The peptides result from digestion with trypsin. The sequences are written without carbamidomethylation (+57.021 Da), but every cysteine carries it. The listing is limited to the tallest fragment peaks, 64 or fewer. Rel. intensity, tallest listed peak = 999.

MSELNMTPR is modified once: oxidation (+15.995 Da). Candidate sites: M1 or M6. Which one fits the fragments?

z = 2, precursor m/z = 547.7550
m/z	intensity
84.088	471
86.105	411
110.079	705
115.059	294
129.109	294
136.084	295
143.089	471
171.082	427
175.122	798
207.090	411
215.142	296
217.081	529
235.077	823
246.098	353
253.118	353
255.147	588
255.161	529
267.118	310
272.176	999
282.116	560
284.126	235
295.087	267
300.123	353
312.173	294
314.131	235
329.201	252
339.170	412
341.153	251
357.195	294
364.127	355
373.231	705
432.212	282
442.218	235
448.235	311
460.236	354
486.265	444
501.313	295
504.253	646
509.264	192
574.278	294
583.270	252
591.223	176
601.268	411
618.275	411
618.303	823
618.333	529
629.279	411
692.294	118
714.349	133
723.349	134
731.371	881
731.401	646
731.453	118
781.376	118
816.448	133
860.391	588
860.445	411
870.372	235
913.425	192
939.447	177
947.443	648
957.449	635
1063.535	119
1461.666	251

M(+15.99)SELNMTPR, with M1 as the site. Placement on M1 fits b(2) at 235.077, y(5) at 618.303 and y(8) at 947.443; placement on M6 does not.

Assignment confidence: 99%
Fragment annotation:
y(1) +R 175.12
y(2) +P 272.18
y(3) +T 373.23
y(4) +M 504.25
y(5) +N 618.30
y(6) +L 731.40
y(7) +E 860.45
y(8) +S 947.44
b(2) +M(+15.99)S 235.08
b(3) +E 364.13
y(2)-NH3 255.15
y(4)-H2O 486.27
y(5)-NH3 601.27
y(6)-NH3 714.35
y(6)-H2O²⁺ 357.20
b(3)-CH4SO 300.12